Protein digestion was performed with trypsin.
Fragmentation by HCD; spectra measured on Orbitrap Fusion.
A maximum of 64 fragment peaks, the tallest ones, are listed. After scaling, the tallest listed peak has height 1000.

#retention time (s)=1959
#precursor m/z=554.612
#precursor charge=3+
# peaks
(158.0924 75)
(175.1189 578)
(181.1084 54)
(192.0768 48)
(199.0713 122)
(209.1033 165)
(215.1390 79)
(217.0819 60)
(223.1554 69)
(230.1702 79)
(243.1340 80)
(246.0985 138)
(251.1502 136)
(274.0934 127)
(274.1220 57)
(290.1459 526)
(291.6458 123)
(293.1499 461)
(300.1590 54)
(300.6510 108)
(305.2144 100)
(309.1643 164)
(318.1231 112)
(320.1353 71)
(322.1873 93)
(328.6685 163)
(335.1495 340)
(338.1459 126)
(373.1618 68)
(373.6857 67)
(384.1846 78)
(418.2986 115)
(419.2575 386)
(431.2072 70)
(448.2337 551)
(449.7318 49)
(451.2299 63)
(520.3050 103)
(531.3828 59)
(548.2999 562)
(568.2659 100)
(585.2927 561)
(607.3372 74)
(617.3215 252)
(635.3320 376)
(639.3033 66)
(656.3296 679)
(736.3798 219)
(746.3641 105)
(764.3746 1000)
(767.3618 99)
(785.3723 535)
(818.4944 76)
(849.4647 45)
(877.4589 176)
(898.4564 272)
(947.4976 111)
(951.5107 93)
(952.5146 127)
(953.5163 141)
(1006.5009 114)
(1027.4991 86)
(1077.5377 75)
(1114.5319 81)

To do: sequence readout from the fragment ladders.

The 3+ precursor ion, m/z 554.612, has neutral mass 1660.814 Da.

y ions read from the C-terminal end; the starting point is water plus a proton (19.018):
y1 175.1189: +156.1011 = R
y2 335.1495: +160.0306 = C(+57.02)
y3 448.2337: +113.0842 = L/I
y4 585.2927: +137.0590 = H
y5 656.3296: +71.0369 = A
y6 785.3723: +129.0427 = E
y7 898.4564: +113.0841 = L/I
y8 1027.4991: +129.0427 = E
y9 1114.5319: +87.0328 = S
Remaining mass between the last y ion and MH+: 547.29 = a gap consistent with D + Q, or E + N, or G + W, after taking off the terminal +304.21

b ladder, read from the N-terminal end, beginning with a proton (1.007):
b1 419.2575: +418.2502 = N with the terminal +304.21
b2 548.2999: +129.0424 = E
b3 635.3320: +87.0321 = S
b4 764.3746: +129.0426 = E
b5 877.4589: +113.0843 = L/I
b6 1006.5009: +129.0420 = E
b7 1077.5377: +71.0368 = A

Peptide matched to the spectrum: (tmtpro)-NESELEAHLC(cam)R, computed mass 1660.816 Da. Caveat: nothing in these steps tells L from I.

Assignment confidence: very high
What each peak is: 764.3746 = b4; 656.3296 = y5; 175.1189 = y1; 548.2999 = b2; 585.2927 = y4; 448.2337 = y3; 785.3723 = y6; 293.1499 = y4++; 419.2575 = b1; 635.3320 = b3; 335.1495 = y2; 898.4564 = y7; 617.3215 = b3-H2O; 736.3798 = a4; 877.4589 = b5; 209.1033 = int(AH); 328.6685 = y5++; 251.1502 = int(HL); 338.1459 = int(EAH); 199.0713 = int(ES-H2O); 1006.5009 = b6; 318.1231 = y2-NH3; 746.3641 = b4-H2O; 520.3050 = a2; 305.2144 = tag ion; 568.2659 = y4-NH3; 767.3618 = y6-H2O; 322.1873 = int(AHL); 1027.4991 = y8; 1114.5319 = y9; 243.1340 = int(EL); 215.1390 = int(EL-CO); 384.1846 = y6-H2O++; 158.0924 = y1-NH3; 1077.5377 = b7; 607.3372 = a3; 320.1353 = int(EAH-H2O); 431.2072 = y3-NH3; 223.1554 = int(HL-CO); 639.3033 = y5-NH3; 451.2299 = int(LEAH); 217.0819 = int(ES); 274.1220 = int(LC(cam)); 181.1084 = int(AH-CO); 449.7318 = y7++; 849.4647 = a5